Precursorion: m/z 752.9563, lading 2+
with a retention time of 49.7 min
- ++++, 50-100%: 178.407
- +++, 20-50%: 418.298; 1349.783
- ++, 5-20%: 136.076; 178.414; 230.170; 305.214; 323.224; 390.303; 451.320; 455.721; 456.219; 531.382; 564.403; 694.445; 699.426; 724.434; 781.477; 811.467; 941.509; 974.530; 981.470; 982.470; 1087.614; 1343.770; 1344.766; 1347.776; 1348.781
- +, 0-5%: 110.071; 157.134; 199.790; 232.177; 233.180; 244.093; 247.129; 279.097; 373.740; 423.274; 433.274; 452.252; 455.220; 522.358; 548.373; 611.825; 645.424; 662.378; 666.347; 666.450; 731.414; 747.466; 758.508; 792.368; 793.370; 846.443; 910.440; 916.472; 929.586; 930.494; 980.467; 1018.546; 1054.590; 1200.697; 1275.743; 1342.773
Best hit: [TMTpro]-IIYSC[Carbamidomethyl]LK[TMTpro] - 0.99
PTMs: a TMTpro tag on the N-terminus, carbamidomethylation on C5 and a TMTpro tag on K7; Calculated mass: 1503.8980 Da; Explained intensity: 35%; Protein match: Signal transducer and activator of transcription 1-alpha/beta (STAT1, P42224); Precursor neutral mass: 1503.898 Da; Specificity: one end was not made by the enzyme; Order not fixed by the main ion series: none
Peak labels: 136.076 (imm Y) | 305.214 (whole tag) | 390.303 (a1) | 418.298 (b1) | 451.320 (y1) | 531.382 (b2) | 564.403 (y2) | 666.450 (a3) | 694.445 (b3) | 724.434 (y3) | 781.477 (b4) | 811.467 (y4) | 941.509 (b5) | 974.530 (y5) | 1054.590 (b6) | 1087.614 (y6)

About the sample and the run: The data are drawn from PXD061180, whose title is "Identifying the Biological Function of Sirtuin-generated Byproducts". organism=Homo sapiens. Digestion: trypsin. The instrument was Orbitrap Fusion Lumos, and the fragmentation method was HCD.